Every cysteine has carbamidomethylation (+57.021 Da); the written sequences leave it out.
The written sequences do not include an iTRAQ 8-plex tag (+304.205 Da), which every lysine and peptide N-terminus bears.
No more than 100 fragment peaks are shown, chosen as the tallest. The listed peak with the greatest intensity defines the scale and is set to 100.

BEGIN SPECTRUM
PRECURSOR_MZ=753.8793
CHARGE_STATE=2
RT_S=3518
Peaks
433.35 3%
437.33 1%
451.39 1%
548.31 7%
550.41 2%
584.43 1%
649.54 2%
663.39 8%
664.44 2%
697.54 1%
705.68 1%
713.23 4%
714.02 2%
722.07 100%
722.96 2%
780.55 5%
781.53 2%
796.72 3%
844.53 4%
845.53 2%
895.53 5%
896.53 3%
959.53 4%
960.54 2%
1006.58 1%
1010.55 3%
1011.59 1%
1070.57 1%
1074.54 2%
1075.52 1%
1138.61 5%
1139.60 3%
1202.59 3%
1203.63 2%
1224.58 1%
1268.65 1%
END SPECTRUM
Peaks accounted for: y3 +YVR (437.33), y6 +M[Oxidation]LF (844.53), y7 +D (959.53), b1 +Q (433.35), b2 +D (548.31), b3 +D (663.39), b6 +M[Oxidation]LF (1070.57), a5 (895.53), b3 iso1 (664.44), y6 iso1 (845.53), y7 iso1 (960.54)
Best hit: QDDM[Oxidation]LFYVR, probability 0.90
PTMs: oxidation on M4
Molecular formula: C60[13C]7H103N16[15N]O20S
Calculated mass: 1505.7491 Da
Precursor mass error: -3.4 ppm
Backbone bonds with an ion: 4 of 8
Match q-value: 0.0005
Measured neutral mass: 1505.744 Da

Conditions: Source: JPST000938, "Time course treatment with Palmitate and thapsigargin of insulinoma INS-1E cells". Sample: Rattus rattus. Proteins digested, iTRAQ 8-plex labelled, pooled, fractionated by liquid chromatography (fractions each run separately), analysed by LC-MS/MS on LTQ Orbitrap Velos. Sample details: material: INS-1E insulinoma cells; strain: INS-1E. enzyme=trypsin. Fragmentation: CID; instrument: LTQ Orbitrap Velos. MS2 resolution: low (0.5 m/z tolerance).